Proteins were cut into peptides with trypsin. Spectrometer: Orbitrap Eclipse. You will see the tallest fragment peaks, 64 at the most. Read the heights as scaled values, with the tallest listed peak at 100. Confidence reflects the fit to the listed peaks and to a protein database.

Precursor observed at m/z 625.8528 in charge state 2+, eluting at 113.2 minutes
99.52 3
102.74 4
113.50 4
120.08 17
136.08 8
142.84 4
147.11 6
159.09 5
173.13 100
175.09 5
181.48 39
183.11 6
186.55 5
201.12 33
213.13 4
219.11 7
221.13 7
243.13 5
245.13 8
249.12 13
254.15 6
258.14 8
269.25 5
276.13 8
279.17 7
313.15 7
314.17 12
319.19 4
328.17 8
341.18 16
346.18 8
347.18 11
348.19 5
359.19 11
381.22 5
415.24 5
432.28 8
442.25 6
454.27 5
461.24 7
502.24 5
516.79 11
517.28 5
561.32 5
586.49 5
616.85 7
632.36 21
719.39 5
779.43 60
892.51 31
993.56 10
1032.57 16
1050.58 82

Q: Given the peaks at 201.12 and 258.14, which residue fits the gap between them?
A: Gap: 57.02 | Match: glycine (G) | Residue mass: 57.02

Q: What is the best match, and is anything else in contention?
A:
* SIGTIFAELATK: confident, 99%

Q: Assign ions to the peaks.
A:
147.11: y1
319.19: y3
432.28: y4
561.32: y5
632.36: y6
779.43: y7
892.51: y8
993.56: y9
1050.58: y10
201.12: b2
258.14: b3
359.19: b4
381.22: y7-H2O++
1032.57: y10-H2O
516.79: y10-H2O++
517.28: y10-NH3++
183.11: b2-H2O
341.18: b4-H2O
454.27: b5-H2O
173.13: a2
616.85: p-H2O++
219.11: internal FA
243.13: internal EL
314.17: internal AEL
461.24: internal IFAE
120.08: imm F

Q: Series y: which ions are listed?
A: y1, y3, y4, y5, y6, y7, y8, y9 and y10.